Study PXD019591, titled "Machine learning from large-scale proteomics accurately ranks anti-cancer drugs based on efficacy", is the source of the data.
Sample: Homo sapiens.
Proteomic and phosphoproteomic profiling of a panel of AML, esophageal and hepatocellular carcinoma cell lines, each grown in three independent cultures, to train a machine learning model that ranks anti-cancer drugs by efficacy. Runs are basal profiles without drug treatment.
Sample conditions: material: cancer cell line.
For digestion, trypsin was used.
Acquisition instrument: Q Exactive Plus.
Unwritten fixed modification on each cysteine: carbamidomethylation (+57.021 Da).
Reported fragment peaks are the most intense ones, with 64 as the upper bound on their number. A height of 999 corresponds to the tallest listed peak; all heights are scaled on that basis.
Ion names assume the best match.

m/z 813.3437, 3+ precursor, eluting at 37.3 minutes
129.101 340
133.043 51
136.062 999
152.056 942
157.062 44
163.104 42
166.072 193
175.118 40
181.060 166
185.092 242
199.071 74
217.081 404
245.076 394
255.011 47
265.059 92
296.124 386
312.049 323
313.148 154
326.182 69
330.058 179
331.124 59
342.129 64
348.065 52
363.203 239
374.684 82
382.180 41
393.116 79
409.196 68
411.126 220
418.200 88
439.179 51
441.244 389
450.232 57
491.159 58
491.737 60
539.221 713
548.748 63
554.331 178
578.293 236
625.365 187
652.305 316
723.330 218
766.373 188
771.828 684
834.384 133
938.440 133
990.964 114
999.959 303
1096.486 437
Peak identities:
411.126: y3 +QS(+79.97)P
539.221: y4 +K
652.305: y5 +L
938.440: y8 +SQA
245.076: b2 +DE
342.129: b3 +P
439.179: b4 +P
185.092: y2-H3PO4
265.059: y2-H2O
313.148: y3-H3PO4
393.116: y3-H2O
441.244: y4-H3PO4
554.331: y5-H3PO4
625.365: y6-H3PO4
999.959: y19-H3PO4++
217.081: a2
331.124: int SQD
363.203: int PPPA
450.232: int PPPAS
578.293: int PPPASQ
133.043: C(cam) immonium
Possible sequences:
  DEPPPASQSTSQDCSQALKQS(+79.97)P - probable
Mods: phosphorylation on S21
Molecular formula: C95H153N28O43PS
From protein: Transport and Golgi organization protein 1 homolog (MIA3, Q5JRA6)
Position in protein: 1886-1907
Species: Homo sapiens
Residues the ladder does not order: D1-E2, P5-C14, S15-A17, Q20-P22